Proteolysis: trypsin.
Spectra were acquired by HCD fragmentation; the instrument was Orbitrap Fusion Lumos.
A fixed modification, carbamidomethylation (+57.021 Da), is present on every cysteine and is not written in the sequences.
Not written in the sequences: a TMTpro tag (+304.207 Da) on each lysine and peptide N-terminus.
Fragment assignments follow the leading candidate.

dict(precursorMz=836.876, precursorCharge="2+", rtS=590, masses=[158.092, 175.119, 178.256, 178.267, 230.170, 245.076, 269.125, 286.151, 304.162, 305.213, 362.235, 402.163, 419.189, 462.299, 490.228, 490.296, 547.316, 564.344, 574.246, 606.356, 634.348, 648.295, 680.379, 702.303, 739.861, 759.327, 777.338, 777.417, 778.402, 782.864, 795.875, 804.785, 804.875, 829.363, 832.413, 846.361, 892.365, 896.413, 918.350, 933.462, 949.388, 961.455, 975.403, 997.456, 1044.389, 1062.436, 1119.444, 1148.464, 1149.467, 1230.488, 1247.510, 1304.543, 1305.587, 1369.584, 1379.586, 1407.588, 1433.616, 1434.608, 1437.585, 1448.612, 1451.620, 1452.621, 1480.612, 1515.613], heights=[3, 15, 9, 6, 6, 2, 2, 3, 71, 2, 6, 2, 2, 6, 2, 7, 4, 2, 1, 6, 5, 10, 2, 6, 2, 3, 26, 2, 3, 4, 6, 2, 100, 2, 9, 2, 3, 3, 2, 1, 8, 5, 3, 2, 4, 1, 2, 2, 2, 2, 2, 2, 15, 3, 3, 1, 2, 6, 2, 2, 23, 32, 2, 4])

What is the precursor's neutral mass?
1671.737 Da, i.e. (m/z − 1.00728) × 2.

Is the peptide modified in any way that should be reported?
Yes, specifically oxidation on M5.

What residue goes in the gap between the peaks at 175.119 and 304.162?
The spacing of 129.043 matches glutamate (E), whose residue mass is 129.043.

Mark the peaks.
175.119: y1 +R; 304.162: y2 +E; 419.189: y3 +D; 490.228: y4 +A; 648.295: y6 +GT; 777.338: y7 +E; 892.365: y8 +D; 362.235: b1 +G; 490.296: b2 +Q; 547.316: b3 +G; 634.348: b4 +S; 896.413: b6 +M[Oxidation]D; 1369.584: b11; 158.092: y1-NH3; 286.151: y2-H2O; 402.163: y3-NH3; 574.246: y5-NH3; 759.327: y7-H2O; 975.403: y9-CH4SO; 1062.436: y10-CH4SO; 1247.510: y12-CH4SO; 832.413: b6-CH4SO; 961.455: b7-CH4SO; 1305.587: b11-CH4SO; 1480.612: b12-H2O; 462.299: a2; 606.356: a4; 804.875: prec-CH4SO++; 305.213: tag ion

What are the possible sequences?
GQGSM[Oxidation]DEGTADER - 0.99

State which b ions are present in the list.
b1, b2, b3, b4, b6 and b11.

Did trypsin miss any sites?
There are none.

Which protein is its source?
Lysosome membrane protein 2 (Scarb2, O35114), residues 460 to 472.